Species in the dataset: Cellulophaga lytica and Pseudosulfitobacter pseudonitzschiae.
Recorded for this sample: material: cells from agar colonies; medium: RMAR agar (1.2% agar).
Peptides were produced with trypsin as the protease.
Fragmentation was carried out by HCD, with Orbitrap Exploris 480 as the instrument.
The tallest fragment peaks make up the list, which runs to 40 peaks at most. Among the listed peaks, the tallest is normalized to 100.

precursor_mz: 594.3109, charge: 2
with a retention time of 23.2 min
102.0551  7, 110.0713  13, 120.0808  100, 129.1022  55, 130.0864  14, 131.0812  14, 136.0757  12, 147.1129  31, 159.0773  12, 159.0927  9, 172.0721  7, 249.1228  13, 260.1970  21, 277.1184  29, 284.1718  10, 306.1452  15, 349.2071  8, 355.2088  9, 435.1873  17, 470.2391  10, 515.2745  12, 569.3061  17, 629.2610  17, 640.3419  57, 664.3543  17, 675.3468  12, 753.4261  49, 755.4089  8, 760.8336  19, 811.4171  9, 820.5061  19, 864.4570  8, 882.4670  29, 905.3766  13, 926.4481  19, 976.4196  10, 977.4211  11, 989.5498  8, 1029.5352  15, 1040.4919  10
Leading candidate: SAFEIAVDAHK
Confidence: 99%
Modified residues: none | Mass error: +7.6 ppm | Matched intensity: 70% | Bond coverage: 9 of 10 | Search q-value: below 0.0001 | From protein: (P)ppGpp synthetase I, SpoT/RelA (Celly_0277, F0RH74) | Position in protein: 38-48 | Organism: Cellulophaga lytica
Peak labels:
mz,ion
120.0808,imm. F
640.3419,y6
129.1022,y1-H2O
753.4261,y7
147.1129,y1
882.4670,y8
277.1184,int. FE
569.3061,y5
435.1873,b4
306.1452,b3
1029.5352,y9
130.0864,y1-NH3
131.0812,a2
110.0713,imm. H
249.1228,int. FE-CO
159.0773,b2
515.2745,y9^2
284.1718,y2
470.2391,y4
355.2088,y3
864.4570,y8-H2O
102.0551,imm. E